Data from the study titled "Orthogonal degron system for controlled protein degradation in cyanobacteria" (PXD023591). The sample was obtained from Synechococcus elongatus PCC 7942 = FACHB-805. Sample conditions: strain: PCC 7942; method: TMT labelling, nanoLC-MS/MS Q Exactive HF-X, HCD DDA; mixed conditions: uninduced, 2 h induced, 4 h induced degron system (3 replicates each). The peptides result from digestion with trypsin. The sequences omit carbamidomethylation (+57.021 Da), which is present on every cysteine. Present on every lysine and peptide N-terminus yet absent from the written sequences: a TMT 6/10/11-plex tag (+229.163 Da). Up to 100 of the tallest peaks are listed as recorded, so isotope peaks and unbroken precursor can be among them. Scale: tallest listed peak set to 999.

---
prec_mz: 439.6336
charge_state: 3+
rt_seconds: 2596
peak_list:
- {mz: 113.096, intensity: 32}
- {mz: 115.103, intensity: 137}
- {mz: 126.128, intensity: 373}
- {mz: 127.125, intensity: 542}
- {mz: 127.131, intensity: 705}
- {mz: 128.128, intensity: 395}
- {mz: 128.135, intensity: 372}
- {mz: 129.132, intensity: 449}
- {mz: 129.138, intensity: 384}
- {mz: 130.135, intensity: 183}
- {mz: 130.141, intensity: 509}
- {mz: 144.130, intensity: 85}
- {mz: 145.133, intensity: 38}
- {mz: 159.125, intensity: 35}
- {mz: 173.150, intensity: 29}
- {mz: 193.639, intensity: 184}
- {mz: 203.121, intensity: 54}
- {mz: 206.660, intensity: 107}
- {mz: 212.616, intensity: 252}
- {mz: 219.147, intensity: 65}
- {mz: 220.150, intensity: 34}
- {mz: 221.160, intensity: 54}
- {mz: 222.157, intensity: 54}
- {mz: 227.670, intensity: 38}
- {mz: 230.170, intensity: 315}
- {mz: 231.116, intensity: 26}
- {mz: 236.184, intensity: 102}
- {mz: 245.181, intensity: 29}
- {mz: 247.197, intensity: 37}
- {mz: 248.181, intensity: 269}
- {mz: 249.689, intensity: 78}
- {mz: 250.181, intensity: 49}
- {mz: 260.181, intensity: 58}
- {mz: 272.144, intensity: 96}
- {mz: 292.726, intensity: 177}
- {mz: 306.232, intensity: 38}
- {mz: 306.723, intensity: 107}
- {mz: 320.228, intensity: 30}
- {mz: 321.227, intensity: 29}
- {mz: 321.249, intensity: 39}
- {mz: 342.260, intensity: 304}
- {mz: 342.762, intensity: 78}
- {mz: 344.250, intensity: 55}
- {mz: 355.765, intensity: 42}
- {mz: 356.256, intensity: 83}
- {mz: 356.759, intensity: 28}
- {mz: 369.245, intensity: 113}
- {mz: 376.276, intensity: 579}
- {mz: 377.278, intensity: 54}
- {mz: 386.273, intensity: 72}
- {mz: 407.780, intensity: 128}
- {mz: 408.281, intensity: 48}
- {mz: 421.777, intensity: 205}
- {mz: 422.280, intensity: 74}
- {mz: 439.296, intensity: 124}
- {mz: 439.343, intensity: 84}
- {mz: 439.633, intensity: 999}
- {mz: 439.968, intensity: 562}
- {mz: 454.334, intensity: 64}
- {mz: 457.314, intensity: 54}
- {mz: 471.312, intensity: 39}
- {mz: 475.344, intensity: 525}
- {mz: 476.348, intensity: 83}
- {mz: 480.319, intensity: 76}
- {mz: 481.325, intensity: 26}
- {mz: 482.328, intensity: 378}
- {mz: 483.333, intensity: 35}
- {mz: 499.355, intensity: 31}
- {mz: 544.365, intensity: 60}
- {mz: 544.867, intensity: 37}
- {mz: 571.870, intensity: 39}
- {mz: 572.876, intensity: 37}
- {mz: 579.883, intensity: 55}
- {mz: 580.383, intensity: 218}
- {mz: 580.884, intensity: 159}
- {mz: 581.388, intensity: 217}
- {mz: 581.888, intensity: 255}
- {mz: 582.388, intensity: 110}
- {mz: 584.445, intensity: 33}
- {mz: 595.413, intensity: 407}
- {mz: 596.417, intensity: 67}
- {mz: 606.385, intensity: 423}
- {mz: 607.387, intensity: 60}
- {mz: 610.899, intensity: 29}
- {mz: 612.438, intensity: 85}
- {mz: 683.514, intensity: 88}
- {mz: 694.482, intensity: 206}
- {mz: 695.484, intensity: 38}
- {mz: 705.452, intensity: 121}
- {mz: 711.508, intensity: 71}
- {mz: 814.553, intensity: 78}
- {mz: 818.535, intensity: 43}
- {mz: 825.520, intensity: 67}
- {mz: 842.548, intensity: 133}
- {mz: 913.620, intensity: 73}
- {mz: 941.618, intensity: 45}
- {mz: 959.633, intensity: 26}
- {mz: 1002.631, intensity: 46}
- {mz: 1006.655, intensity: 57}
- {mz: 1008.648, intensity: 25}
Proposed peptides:
1. RILVMVK, probability 99%
Monoisotopic mass: 1315.8779 Da | Error: +0.8 ppm | Share of listed intensity explained: 70% | Bond coverage: 6 of 6 | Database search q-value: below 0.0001 | Observed mass: 1315.879 Da
Explained peaks:
precursor³⁺	439.633
reporter ion	127.131
y1	376.276
precursor³⁺ M+1	439.968
reporter ion	127.125
y2	475.344
reporter ion	130.141
reporter ion	129.132
y3	606.385
b3-NH3	595.413
reporter ion	128.128
reporter ion	129.138
b2-NH3	482.328
reporter ion	126.128
reporter ion	128.135
intact tag	230.170
b4-NH3	694.482
b5²⁺	421.777
b1²⁺	193.639
reporter ion	130.135
b5	842.548
y4	705.452
b3²⁺	306.723
a4	683.514
b3	612.438
y2 M+1	476.348
b4²⁺	356.256
a5	814.553
b5²⁺ M+1	422.280
a6	913.620
b1	386.273
b4	711.508
b3-NH3 M+1	596.417
b5-NH3	825.520
y3 M+1	607.387
int VM-CO	203.121
y1 M+1	377.278
b2²⁺	250.181
b6	941.618
y5	818.535
b6²⁺	471.312
b4-NH3 M+1	695.484
b2-NH3 M+1	483.333
a3	584.445
b2	499.355
b4²⁺ M+1	356.759
int VM	231.116